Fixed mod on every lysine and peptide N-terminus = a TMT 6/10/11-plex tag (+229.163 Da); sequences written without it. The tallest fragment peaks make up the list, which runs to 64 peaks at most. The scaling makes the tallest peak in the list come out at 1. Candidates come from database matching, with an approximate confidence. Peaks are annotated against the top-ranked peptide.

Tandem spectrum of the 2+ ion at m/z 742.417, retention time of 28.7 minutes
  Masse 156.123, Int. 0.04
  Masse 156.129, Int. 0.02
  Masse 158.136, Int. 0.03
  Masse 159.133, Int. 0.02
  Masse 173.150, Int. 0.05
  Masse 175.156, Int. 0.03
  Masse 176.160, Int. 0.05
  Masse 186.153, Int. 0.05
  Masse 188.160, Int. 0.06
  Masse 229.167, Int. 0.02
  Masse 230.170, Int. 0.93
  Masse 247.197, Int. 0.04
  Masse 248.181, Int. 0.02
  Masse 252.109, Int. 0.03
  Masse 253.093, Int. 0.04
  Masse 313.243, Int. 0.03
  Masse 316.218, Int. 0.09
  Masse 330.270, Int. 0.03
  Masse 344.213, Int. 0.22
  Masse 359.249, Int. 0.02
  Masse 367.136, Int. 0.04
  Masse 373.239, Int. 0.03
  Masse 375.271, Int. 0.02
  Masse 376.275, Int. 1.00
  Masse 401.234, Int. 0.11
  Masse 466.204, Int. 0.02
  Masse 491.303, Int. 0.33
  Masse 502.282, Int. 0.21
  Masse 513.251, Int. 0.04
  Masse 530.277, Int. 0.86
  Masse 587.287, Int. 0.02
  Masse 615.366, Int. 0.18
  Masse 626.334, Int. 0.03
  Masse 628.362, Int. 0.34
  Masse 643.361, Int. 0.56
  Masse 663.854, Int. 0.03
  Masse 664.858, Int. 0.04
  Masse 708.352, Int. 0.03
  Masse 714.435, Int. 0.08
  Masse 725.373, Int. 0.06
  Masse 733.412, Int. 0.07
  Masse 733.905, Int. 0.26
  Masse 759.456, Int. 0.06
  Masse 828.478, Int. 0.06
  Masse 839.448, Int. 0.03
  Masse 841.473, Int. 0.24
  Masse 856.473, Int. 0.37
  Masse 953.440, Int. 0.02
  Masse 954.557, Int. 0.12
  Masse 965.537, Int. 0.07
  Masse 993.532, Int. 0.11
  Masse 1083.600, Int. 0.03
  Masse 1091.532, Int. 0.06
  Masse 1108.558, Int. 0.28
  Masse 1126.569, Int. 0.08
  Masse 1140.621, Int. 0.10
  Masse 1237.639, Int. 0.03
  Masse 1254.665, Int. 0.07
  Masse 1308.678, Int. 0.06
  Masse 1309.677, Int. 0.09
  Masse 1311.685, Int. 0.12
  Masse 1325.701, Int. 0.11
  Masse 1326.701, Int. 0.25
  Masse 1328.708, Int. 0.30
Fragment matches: 376.275 y1 +K, 491.303 y2 +D, 628.362 y3 +H, 841.473 y5 +VN, 954.557 y6 +I, 1083.600 y7 +E, 1140.621 y8 +G, 344.213 b1 +N, 401.234 b2 +G, 530.277 b3 +E, 643.361 b4 +I, 856.473 b6 +VN, 993.532 b7 +H, 1108.558 b8 +D, 359.249 y1-NH3, 725.373 y4-NH3, 513.251 b3-NH3, 626.334 b4-NH3, 839.448 b6-NH3, 1091.532 b8-NH3, 316.218 a1, 373.239 a2, 502.282 a3, 615.366 a4, 828.478 a6, 965.537 a7, 733.412 p-H2O++, 733.905 p-NH3++, 252.109 int(NH), 253.093 int(HD), 367.136 int(NHD), 466.204 int(VNHD), 230.170 whole tag
Peptide: NGEIVNHDK [99%]
PTMs: only the fixed ones; Explained intensity: 78%; Cleavages seen: 7 of 8; Measured neutral mass: 1482.819 Da; Order not fixed by the main ion series: V5-N6

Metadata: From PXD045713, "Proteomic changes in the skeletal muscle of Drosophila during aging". Organism: Drosophila melanogaster. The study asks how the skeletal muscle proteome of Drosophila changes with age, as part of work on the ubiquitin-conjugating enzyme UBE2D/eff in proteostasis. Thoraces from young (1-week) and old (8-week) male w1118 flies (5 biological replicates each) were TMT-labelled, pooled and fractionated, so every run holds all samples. Experimental condition: run type: fraction series; strain: w1118; material: thorax (skeletal muscle), male; mixed conditions: age 1 week and 8 weeks; fraction: 6. Proteolysis was carried out with trypsin. Mass spectrometer Orbitrap Fusion, fragmentation HCD.